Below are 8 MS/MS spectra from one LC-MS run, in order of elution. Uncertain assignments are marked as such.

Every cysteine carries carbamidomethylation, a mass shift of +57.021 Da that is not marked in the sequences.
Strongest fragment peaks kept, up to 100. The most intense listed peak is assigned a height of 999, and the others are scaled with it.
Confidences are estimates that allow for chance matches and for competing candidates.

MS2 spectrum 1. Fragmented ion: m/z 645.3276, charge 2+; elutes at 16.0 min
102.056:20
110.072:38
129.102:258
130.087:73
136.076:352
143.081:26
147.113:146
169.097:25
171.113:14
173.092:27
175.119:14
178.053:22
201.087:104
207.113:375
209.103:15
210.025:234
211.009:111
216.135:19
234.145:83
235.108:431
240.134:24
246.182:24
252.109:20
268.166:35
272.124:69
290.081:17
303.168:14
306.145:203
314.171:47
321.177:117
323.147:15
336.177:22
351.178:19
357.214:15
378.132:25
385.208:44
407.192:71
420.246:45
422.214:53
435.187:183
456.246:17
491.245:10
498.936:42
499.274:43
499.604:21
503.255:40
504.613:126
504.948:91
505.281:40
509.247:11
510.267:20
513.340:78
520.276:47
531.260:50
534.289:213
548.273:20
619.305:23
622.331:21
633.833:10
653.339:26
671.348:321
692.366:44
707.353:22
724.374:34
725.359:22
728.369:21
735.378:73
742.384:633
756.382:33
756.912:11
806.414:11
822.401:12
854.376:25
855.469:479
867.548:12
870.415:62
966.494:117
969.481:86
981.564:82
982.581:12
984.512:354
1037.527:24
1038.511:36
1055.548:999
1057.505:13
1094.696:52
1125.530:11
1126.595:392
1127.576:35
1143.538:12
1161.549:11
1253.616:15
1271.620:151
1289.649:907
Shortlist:
- YAAEIAHNVSSK, probability 99%
Modified residues: none; Mass error: -0.4 ppm; Protein match: Ribosomal protein L32, putative (ACA1_334790, L8GXK0); Protein positions: 93-104; Taxon: Acanthamoeba castellanii; Order not shown by the fragments: none
What each peak is: {"147.113": "y1", "234.145": "y2", "321.177": "y3", "420.246": "y4", "534.289": "y5", "671.348": "y6", "336.177": "y6++", "742.384": "y7", "855.469": "y8", "984.512": "y9", "1055.548": "y10", "1126.595": "y11", "235.108": "b2", "306.145": "b3", "435.187": "b4", "548.273": "b5", "619.305": "b6", "870.415": "b8", "969.481": "b9", "1143.538": "b11", "129.102": "y1-H2O", "130.087": "y1-NH3", "216.135": "y2-H2O", "303.168": "y3-H2O", "653.339": "y6-H2O", "724.374": "y7-H2O", "725.359": "y7-NH3", "966.494": "y9-H2O", "1038.511": "b10-H2O", "1125.530": "b11-H2O", "207.113": "a2", "407.192": "a4", "520.276": "a5", "1289.649": "p", "143.081": "internal AA", "173.092": "internal AE-CO", "201.087": "internal AE", "209.103": "internal AH", "252.109": "internal HN", "272.124": "internal AAE", "314.171": "internal AEI", "323.147": "internal AHN", "351.178": "internal HNV", "385.208": "internal AAEI", "422.214": "internal AHNV", "102.056": "immonium E", "110.072": "immonium H", "136.076": "immonium Y"}

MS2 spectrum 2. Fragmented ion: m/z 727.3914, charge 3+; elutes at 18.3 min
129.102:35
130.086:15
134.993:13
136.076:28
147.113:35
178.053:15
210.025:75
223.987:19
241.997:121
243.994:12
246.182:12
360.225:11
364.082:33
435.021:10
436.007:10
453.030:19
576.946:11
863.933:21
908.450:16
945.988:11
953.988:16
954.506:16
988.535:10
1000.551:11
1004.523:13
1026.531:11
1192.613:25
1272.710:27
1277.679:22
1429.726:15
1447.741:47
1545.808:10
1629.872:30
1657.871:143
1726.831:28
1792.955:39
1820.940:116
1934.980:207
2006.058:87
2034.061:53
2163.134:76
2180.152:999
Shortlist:
- RGHVISEEQRPGTPLYNVK, probability 90%
Modified residues: none; Mass error: +1.2 ppm; Protein match: Eukaryotic translation elongation factor 2, putative (ACA1_220140, L8GT20); Protein positions: 749-767; Taxon: Acanthamoeba castellanii; Order not shown by the fragments: R1-E8, Q9-R10, P11-T13, P14-L15
What each peak is: {"147.113": "y1", "246.182": "y2", "360.225": "y3", "988.535": "y9", "1272.710": "y11", "908.450": "b8", "1192.613": "b10", "1447.741": "b13", "1657.871": "b15", "1820.940": "b16", "1934.980": "b17", "2034.061": "b18", "129.102": "y1-H2O", "130.086": "y1-NH3", "2006.058": "y18-H2O", "1429.726": "b13-H2O", "1629.872": "a15", "1792.955": "a16", "2180.152": "p", "136.076": "immonium Y"}

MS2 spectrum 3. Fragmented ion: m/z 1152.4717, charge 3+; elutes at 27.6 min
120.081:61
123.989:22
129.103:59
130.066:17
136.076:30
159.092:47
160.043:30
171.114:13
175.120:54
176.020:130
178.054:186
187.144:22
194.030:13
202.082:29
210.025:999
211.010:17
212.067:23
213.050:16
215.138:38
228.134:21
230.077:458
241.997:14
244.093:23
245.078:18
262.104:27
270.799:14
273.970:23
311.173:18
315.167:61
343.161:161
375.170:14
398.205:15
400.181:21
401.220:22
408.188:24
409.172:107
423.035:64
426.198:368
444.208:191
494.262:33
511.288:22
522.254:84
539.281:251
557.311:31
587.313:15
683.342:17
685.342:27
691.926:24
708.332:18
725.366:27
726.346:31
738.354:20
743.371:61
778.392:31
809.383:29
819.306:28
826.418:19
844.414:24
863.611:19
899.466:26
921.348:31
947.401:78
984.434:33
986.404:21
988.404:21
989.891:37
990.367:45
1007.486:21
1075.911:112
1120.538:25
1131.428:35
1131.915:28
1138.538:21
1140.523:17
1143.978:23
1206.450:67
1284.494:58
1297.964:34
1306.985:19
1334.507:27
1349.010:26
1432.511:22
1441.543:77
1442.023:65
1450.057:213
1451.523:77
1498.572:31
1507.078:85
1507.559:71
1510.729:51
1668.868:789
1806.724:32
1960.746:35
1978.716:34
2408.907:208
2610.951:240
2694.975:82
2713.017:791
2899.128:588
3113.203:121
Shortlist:
- DNLTLWTSDMQGDGDNDDKEEEKAGDNEANE, probability 90%
Modified residues: none; Mass error: +2.0 ppm; Protein match: 14-3-3 domain-containing protein (ACA1_198710, L8H373); Protein positions: 289-319; Taxon: Acanthamoeba castellanii; Order not shown by the fragments: D1-N2, S8-Q11, G12-D13, G14-D15, N16-E22, A24-A29, N30-E31
What each peak is: {"262.104": "y2", "819.306": "y8", "947.401": "y9", "1806.724": "y16", "989.891": "y18++", "1075.911": "y20++", "2713.017": "y25", "2899.128": "y26", "1450.057": "y26++", "3113.203": "y28", "230.077": "b2", "343.161": "b3", "444.208": "b4", "743.371": "b6", "844.414": "b7", "244.093": "y2-H2O", "245.078": "y2-NH3", "1960.746": "y18-H2O", "1131.428": "y21-NH3++", "1297.964": "y24-NH3++", "2694.975": "y25-H2O", "1441.543": "y26-NH3++", "212.067": "b2-H2O", "213.050": "b2-NH3", "426.198": "b4-H2O", "539.281": "b5-H2O", "725.366": "b6-H2O", "726.346": "b6-NH3", "826.418": "b7-H2O", "202.082": "a2", "315.167": "a3", "187.144": "internal LT-CO", "215.138": "internal LT", "228.134": "internal NL", "401.220": "internal TLW", "159.092": "immonium W"}

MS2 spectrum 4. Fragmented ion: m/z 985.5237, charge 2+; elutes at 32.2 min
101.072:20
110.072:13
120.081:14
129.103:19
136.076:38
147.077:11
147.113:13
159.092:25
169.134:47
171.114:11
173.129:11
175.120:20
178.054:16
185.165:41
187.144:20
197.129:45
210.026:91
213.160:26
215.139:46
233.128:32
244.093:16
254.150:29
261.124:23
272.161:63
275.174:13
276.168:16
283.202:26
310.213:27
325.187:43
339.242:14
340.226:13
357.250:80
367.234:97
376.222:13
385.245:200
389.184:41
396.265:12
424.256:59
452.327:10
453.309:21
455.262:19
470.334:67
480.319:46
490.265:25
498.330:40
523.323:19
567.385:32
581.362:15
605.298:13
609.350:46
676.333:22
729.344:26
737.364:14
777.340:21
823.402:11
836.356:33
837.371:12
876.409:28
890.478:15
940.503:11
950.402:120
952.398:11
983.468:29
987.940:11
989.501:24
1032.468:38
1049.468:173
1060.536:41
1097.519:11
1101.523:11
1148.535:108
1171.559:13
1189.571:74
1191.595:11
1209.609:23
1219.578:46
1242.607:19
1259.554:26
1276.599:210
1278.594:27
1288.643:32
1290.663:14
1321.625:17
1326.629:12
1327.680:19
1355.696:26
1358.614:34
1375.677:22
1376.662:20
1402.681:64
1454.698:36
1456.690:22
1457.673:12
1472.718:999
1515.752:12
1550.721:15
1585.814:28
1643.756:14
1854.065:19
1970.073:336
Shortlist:
- ITLGLPVGAVVNCADNTGAK, probability 98%
Modified residues: only the fixed ones; Mass error: +1.3 ppm; Protein match: 60S ribosomal protein L23, putative (ACA1_203760, L8GW62); Protein positions: 16-35; Taxon: Acanthamoeba castellanii; Order not shown by the fragments: I1-T2, L3-G4, G18-A19
What each peak is: {"147.113": "y1", "275.174": "y3", "376.222": "y4", "490.265": "y5", "605.298": "y6", "676.333": "y7", "836.356": "y8", "950.402": "y9", "1049.468": "y10", "1148.535": "y11", "1219.578": "y12", "1276.599": "y13", "1375.677": "y14", "1472.718": "y15", "1585.814": "y16", "215.139": "b2", "385.245": "b4", "498.330": "b5", "129.103": "y1-H2O", "1259.554": "y13-NH3", "1358.614": "y14-NH3", "1454.698": "y15-H2O", "197.129": "b2-H2O", "310.213": "b3-H2O", "367.234": "b4-H2O", "480.319": "b5-H2O", "187.144": "a2", "357.250": "a4", "470.334": "a5", "171.114": "internal LG", "254.150": "internal PVG", "272.161": "internal TLG", "325.187": "internal PVGA", "424.256": "internal PVGAV", "523.323": "internal PVGAVV"}

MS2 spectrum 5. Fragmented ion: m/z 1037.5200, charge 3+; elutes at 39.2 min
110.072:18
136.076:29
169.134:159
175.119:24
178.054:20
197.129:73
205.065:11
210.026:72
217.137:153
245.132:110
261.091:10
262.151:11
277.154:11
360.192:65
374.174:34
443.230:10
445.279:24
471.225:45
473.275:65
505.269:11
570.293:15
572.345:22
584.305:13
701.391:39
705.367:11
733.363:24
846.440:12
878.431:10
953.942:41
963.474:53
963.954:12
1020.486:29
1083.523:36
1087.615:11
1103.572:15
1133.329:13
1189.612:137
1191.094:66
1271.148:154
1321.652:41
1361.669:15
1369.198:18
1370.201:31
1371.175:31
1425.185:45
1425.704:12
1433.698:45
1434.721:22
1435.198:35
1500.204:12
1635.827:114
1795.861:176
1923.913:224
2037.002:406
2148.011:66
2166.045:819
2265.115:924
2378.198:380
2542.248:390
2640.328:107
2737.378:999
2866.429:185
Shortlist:
- LMEPVYLVEIQCPESAMGGIYATLNRR, probability 99%
Modified residues: only the fixed ones; Mass error: -0.6 ppm; Protein match: Eukaryotic translation elongation factor 2, putative (ACA1_220140, L8GT20); Protein positions: 722-748; Taxon: Acanthamoeba castellanii; Order not shown by the fragments: L1-M2, P13-E14, S15-R26
What each peak is: {"175.119": "y1", "705.367": "y13++", "1635.827": "y15", "1795.861": "y16", "1923.913": "y17", "2037.002": "y18", "2166.045": "y19", "1083.523": "y19++", "2265.115": "y20", "2378.198": "y21", "1189.612": "y21++", "1271.148": "y22++", "2640.328": "y23", "2737.378": "y24", "1369.198": "y24++", "2866.429": "y25", "1433.698": "y25++", "245.132": "b2", "374.174": "b3", "471.225": "b4", "570.293": "b5", "733.363": "b6", "846.440": "b7", "953.942": "y17-NH3++", "2148.011": "y19-H2O", "1425.185": "y25-NH3++", "217.137": "a2", "443.230": "a4", "169.134": "internal PV-CO", "197.129": "internal PV", "261.091": "internal ME", "277.154": "internal YL", "360.192": "internal PVY", "473.275": "internal PVYL", "505.269": "internal YLVE", "572.345": "internal PVYLV", "701.391": "internal PVYLVE", "136.076": "immonium Y"}

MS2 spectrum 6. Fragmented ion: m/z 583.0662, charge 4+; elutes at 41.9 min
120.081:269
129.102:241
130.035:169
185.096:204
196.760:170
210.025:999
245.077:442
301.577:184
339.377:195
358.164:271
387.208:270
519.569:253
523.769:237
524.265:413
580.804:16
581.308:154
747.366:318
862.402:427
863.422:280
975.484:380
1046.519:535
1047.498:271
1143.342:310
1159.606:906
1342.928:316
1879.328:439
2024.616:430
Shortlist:
- FKPVEIVDEIIALDEEWRK, probability 90%
Modified residues: none; Mass error: -0.4 ppm; Protein match: serine--tRNA ligase (ACA1_274400, L8GI72); Protein positions: 27-45; Taxon: Acanthamoeba castellanii; Order not shown by the fragments: F1-I10, E15-K19
What each peak is: {"747.366": "y5", "862.402": "y6", "975.484": "y7", "1046.519": "y8", "523.769": "y8++", "1159.606": "y9", "387.208": "y9+++", "129.102": "y1-H2O", "120.081": "immonium F"}

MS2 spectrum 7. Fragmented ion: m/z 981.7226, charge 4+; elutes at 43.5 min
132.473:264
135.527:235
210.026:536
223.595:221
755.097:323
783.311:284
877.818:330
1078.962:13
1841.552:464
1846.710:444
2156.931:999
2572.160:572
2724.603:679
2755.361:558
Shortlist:
- QLPYLVANVVELIDAEPEEEEEGSTMELDAHPATGK, probability 60%
- anything else, probability 40%
What each peak is: {"2156.931": "y20", "1078.962": "y20++", "2755.361": "b25"}

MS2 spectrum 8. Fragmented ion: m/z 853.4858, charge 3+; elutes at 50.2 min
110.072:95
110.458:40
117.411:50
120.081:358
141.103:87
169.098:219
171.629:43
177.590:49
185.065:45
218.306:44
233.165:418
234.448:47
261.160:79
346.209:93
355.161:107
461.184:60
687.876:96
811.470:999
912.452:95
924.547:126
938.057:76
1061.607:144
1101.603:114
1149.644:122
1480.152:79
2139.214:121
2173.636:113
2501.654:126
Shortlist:
- FLPAADALLEMIVLHLPSPAIAQK, probability 60%
- anything else, probability 40%
What each peak is: {"346.209": "y3", "811.470": "y8", "924.547": "y9", "1061.607": "y10", "1149.644": "y22++", "261.160": "b2", "233.165": "a2", "141.103": "internal PA-CO", "169.098": "internal PA", "355.161": "internal PAAD", "110.072": "immonium H", "120.081": "immonium F"}

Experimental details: The sample under study is from Acanthamoeba castellanii str. Neff. Conditions of this sample: strain: Neff; material: purified mature cyst walls. Proteolysis was carried out with trypsin.